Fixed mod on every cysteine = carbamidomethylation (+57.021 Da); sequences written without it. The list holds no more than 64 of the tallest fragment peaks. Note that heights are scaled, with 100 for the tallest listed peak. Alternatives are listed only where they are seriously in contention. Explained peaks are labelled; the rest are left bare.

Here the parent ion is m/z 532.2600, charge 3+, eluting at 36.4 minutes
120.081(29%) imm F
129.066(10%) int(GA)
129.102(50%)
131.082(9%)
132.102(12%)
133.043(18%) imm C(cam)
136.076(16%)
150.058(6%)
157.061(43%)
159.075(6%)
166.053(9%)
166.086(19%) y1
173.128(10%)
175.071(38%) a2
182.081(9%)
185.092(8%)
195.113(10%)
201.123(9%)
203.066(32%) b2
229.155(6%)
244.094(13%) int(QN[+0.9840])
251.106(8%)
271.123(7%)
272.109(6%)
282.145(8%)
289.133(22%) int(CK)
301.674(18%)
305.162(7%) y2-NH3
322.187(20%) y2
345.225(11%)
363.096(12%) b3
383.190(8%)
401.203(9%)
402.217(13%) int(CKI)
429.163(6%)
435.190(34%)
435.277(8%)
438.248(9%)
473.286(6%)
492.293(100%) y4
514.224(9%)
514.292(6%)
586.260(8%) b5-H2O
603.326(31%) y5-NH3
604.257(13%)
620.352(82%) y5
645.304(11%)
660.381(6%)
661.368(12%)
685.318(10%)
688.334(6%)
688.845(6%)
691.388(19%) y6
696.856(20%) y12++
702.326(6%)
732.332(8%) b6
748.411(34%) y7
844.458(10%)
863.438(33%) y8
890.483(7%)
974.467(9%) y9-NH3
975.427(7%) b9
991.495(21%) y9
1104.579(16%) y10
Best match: SDCKIQN[+0.9840]GAQGIRF
Confidence: 99%
Modified residues: deamidation on N7
Elemental formula: C66H107N21O23S
Monoisotopic mass: 1593.7569 Da
Intensity explained: 58%
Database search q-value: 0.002
Observed mass: 1593.758 Da

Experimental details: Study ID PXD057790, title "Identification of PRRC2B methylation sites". The specimen is from Homo sapiens. Digest: chymotrypsin. MS2 spectra: HCD, acquired on Q Exactive.